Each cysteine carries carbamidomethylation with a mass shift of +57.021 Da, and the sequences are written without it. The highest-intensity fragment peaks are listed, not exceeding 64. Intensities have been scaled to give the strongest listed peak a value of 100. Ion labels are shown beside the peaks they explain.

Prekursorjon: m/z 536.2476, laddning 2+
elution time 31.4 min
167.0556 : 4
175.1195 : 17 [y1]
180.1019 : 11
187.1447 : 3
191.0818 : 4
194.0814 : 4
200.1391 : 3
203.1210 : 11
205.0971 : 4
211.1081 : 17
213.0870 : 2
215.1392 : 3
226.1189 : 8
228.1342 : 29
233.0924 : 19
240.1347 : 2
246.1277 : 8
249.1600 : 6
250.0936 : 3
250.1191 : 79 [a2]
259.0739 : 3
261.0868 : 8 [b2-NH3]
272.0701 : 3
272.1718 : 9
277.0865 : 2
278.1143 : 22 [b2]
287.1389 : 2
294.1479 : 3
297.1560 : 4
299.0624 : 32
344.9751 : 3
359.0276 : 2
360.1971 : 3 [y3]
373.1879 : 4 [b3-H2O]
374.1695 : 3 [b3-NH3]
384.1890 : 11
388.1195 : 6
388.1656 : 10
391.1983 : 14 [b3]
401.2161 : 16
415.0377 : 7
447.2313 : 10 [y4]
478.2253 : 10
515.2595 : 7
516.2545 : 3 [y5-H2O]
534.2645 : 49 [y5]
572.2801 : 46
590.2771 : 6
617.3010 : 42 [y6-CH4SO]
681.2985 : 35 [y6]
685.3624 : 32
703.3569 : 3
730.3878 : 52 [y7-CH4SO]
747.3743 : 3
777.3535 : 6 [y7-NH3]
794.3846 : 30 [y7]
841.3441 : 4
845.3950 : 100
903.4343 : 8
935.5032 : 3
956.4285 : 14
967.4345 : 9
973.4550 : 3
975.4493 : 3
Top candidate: NYLM[+15.9949]SSNAR, probability 0.99
Modified residues: oxidation on M4; Calculated mass: 1070.4815 Da; Matched intensity: 43%; Bonds covered: 6 of 8; Residues the ladder does not order: N1-Y2, N7-A8

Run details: Peptides were generated by digestion with trypsin. The instrument was Q Exactive.